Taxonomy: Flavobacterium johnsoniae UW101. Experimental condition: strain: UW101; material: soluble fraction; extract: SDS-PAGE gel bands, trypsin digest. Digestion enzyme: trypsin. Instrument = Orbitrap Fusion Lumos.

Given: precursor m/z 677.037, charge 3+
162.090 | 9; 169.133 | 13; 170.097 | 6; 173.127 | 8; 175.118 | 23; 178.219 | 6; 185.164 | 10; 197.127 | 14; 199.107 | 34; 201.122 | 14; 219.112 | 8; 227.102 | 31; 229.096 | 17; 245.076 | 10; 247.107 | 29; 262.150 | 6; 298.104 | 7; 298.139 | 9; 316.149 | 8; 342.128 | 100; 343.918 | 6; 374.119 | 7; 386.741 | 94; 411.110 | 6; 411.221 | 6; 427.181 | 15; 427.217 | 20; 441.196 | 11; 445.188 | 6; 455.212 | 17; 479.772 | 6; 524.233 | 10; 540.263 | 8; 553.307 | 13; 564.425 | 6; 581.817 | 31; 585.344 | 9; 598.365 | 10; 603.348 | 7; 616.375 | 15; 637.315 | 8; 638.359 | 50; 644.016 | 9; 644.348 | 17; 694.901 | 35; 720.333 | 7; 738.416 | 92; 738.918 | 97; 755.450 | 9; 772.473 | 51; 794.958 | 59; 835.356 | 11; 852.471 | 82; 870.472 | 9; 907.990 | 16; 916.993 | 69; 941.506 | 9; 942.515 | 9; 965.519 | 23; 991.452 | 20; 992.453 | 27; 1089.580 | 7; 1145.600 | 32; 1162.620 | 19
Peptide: VPEDISIIGFADGILASRR (firm, 99%)
Modified residues: none
Molecular formula: C90H149N25O28
Explained intensity: 80%
Bond coverage: 12 of 18
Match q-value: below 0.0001
Measured neutral mass: 2028.089 Da
Residues the ladder does not order: A11-D12, G13-R18
Fragment assignments:
162.090 | 9 <none>; 169.133 | 13 <a2>; 170.097 | 6 <none>; 173.127 | 8 <internal IS-CO>; 175.118 | 23 <y1>; 178.219 | 6 <none>; 185.164 | 10 <none>; 197.127 | 14 <b2>; 199.107 | 34 <internal PE-CO>; 201.122 | 14 <internal IS>; 219.112 | 8 <internal FA>; 227.102 | 31 <internal PE>; 229.096 | 17 <none>; 245.076 | 10 <internal ED>; 247.107 | 29 <none>; 262.150 | 6 <none>; 298.104 | 7 <none>; 298.139 | 9 <internal DIS-H2O>; 316.149 | 8 <internal DIS>; 342.128 | 100 <internal PED>; 343.918 | 6 <none>; 374.119 | 7 <none>; 386.741 | 94 <y7++>; 411.110 | 6 <none>; 411.221 | 6 <none>; 427.181 | 15 <none>; 427.217 | 20 <none>; 441.196 | 11 <b4>; 445.188 | 6 <internal EDIS>; 455.212 | 17 <internal PEDI>; 479.772 | 6 <y9++>; 524.233 | 10 <none>; 540.263 | 8 <none>; 553.307 | 13 <y10++>; 564.425 | 6 <none>; 581.817 | 31 <y11++>; 585.344 | 9 <y5-NH3>; 598.365 | 10 <none>; 603.348 | 7 <none>; 616.375 | 15 <none>; 637.315 | 8 <none>; 638.359 | 50 <y12++>; 644.016 | 9 <y18+++>; 644.348 | 17 <y18+++ isotope>; 694.901 | 35 <y13++>; 720.333 | 7 <none>; 738.416 | 92 <y14++>; 738.918 | 97 <y14++ isotope>; 755.450 | 9 <y7-NH3>; 772.473 | 51 <y7>; 794.958 | 59 <y15++>; 835.356 | 11 <none>; 852.471 | 82 <y16++>; 870.472 | 9 <y8-NH3>; 907.990 | 16 <y17-H2O++>; 916.993 | 69 <y17++>; 941.506 | 9 <y9-NH3>; 942.515 | 9 <y9-NH3 isotope>; 965.519 | 23 <y18++>; 991.452 | 20 <none>; 992.453 | 27 <none>; 1089.580 | 7 <none>; 1145.600 | 32 <y11-NH3>; 1162.620 | 19 <y11>